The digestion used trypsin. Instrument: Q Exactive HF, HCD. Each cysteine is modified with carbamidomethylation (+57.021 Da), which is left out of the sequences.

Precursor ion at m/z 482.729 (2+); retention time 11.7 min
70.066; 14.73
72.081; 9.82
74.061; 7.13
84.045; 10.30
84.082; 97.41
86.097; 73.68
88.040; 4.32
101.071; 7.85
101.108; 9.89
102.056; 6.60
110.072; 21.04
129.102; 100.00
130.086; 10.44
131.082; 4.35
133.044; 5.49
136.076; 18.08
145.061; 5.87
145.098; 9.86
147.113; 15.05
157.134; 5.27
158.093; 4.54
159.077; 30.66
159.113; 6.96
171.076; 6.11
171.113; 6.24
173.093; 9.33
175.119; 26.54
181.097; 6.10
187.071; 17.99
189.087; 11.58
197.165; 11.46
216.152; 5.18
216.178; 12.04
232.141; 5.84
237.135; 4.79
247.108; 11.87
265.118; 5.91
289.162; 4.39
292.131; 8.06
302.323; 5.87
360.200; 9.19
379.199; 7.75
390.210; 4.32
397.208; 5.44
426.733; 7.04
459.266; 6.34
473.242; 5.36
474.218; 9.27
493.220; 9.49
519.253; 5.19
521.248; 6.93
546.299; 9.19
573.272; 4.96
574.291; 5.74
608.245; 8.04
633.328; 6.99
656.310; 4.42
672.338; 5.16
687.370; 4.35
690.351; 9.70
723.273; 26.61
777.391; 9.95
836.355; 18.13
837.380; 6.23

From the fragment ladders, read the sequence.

Precursor record: m/z 482.729 | charge 2+ | neutral mass 963.443 Da.

Beginning at water plus a proton (19.018), read the y ions from the C-terminus:
y1 175.119: +156.101 = R
y? 493.220: +318.101 = a gap, left open
y? 608.245: +115.025 = D
y? 723.273: +115.028 = D
y? 836.355: +113.082 = L/I
Last y ion to whole peptide (MH+): 128.10 = K

Reading, N- to C-terminus: KLDD<gap 318.101>R (unresolved stretches are given as masses). Mass does not tell L from I, so L stands for either.

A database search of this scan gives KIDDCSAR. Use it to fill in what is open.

The gap of 318.101 is C[+57.0215]SA, calculated 318.100.
Calculated mass 963.444 Da; observed 963.443 Da.

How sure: almost certain, 99%
Fragment assignments: 175.119 -> y1, 493.220 -> y4, 608.245 -> y5, 723.273 -> y6, 836.355 -> y7, 158.093 -> y1-NH3, 101.108 -> a1, 474.218 -> precursor-NH3++, 84.082 -> immonium K-NH3, 86.097 -> immonium L/I, 88.040 -> immonium D, 133.044 -> immonium C(cam)